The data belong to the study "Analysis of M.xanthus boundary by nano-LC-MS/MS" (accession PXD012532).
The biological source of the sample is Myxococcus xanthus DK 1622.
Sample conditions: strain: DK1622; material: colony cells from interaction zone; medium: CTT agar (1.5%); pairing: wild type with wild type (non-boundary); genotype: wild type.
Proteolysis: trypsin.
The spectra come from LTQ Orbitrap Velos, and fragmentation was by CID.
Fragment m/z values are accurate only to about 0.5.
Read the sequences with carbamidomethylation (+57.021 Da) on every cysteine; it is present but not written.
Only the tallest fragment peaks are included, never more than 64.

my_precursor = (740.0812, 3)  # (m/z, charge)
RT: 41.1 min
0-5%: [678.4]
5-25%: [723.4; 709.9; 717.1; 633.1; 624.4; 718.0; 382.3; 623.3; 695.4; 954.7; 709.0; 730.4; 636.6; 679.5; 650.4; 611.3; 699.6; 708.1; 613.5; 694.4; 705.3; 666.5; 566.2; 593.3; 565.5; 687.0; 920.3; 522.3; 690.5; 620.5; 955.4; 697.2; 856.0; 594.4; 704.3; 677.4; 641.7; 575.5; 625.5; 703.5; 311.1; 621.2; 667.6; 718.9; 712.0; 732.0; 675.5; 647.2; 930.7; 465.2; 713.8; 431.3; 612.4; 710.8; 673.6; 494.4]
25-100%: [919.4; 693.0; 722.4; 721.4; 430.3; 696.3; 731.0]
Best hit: unidentified